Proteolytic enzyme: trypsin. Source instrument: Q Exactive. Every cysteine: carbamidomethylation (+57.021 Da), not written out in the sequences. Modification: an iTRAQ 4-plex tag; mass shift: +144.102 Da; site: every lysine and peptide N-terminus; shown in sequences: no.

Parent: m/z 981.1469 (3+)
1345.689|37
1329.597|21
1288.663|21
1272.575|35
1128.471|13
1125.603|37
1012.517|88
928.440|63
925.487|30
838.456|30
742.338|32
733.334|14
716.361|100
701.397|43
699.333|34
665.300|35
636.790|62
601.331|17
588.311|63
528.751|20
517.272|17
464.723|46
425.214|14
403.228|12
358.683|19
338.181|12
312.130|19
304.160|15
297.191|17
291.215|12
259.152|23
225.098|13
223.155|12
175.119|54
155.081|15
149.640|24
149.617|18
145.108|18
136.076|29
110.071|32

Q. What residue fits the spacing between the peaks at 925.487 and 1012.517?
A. That is a gap of 87.030, so it matches serine (S) (residue mass 87.032).

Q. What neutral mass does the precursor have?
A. In daltons, 2940.419, from (m/z − 1.00728) × 3.

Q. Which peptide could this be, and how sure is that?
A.
1) NWRDPDQTDGPGLGYLSSHIANVER 0.99

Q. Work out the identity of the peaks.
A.
110.071 → imm. H
136.076 → imm. Y
145.108 → intact tag
155.081 → internal-GP
175.119 → y1
225.098 → internal-SH
259.152 → b1
304.160 → y2
312.130 → internal-SSH
338.181 → internal-SHI
358.683 → b4^2
403.228 → y3
425.214 → internal-LSSH
464.723 → b6^2
517.272 → y4
528.751 → b7^2
588.311 → y5
601.331 → b3
636.790 → b9^2
665.300 → b10^2
699.333 → b4-NH3
701.397 → y6
716.361 → b4
733.334 → b12-H2O^2
742.338 → b12^2
838.456 → y7
925.487 → y8
928.440 → b6
1012.517 → y9
1125.603 → y10
1272.575 → b9
1288.663 → y11
1329.597 → b10
1345.689 → y12

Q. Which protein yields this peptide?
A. Gelsolin (Gsn, P13020), residues 393 to 417.

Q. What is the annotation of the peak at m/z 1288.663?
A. The signal at m/z 1288.663 is annotated y11: the last 11 residues (YLSSHIANVER), charge 1+.